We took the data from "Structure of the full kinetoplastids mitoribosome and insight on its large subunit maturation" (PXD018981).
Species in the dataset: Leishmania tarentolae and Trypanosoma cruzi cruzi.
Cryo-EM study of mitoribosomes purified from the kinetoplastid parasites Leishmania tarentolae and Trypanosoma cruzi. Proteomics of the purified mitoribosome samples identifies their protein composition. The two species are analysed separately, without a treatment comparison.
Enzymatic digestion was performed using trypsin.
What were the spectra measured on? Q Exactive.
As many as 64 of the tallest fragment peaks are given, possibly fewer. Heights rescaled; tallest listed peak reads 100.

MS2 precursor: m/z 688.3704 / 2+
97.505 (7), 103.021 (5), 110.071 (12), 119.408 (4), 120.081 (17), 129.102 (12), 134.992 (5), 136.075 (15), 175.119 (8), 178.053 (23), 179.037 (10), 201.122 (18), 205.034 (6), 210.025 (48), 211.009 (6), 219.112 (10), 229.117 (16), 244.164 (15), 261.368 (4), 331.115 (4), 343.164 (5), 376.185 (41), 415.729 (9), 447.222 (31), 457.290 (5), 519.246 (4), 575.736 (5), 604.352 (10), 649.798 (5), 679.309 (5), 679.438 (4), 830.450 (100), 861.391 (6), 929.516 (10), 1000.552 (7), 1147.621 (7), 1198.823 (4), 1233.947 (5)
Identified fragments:
* 830.45 = y7
* 376.19 = b3
* 447.22 = b4
* 201.12 = a2
* 120.08 = imm F
* 229.12 = b2
* 604.35 = y5
* 929.52 = y8
* 219.11 = int(FA)
* 415.73 = y7 2+
* 175.12 = y1
* 1000.55 = y9
* 1147.62 = y10
* 457.29 = y4
Peptide candidates:
- DIFAVPEFPGKR	99%
Mods: none
Molecular formula: C65H98N16O17
Error: -2.4 ppm
Intensity explained: 57%
Bonds covered: 7 of 11
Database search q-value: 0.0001
Residues whose order the peaks leave open: D1-I2, P6-E7, P9-K11